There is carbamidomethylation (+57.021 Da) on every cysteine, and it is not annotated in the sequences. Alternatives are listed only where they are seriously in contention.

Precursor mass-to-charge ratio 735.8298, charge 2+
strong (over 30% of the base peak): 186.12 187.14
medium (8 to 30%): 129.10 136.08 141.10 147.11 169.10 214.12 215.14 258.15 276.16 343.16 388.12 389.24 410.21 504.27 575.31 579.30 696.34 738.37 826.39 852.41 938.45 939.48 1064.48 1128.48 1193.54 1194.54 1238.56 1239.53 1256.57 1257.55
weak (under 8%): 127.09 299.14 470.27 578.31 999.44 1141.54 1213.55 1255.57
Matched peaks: 129.10 [y1-H2O], 136.08 [imm. Y], 147.11 [y1], 186.12 [a2], 214.12 [b2], 258.15 [y2-H2O], 276.16 [y2], 343.16 [b3], 389.24 [y3], 504.27 [y4], 575.31 [y5], 738.37 [y6], 852.41 [y7], 999.44 [y8], 1128.48 [y9], 1193.54 [y10-CH4SO], 1194.54 [y10-CH4SO isotope], 1239.53 [y10-H2O], 1257.55 [y10]
Leading candidate: NVEEM[+15.9949]NYADIEK
Estimated probability: 99%
Molecular formula: C61H95N15O25S; Calculated monoisotopic mass: 1469.6344 Da; Explained intensity: 57%; Backbone bonds with an ion: 10 of 11; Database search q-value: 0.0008; Measured neutral mass: 1469.645 Da; Order not fixed by the main ion series: N1-V2

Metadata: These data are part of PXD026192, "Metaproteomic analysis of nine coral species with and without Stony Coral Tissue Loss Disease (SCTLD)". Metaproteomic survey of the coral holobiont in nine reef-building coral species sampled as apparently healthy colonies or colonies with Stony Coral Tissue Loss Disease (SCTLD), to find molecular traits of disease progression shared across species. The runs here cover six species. Experimental condition: organism: Colpophyllia natans; material: coral nubbin (tissue with skeleton). Digestion: trypsin. Acquisition was done on Orbitrap Fusion Lumos.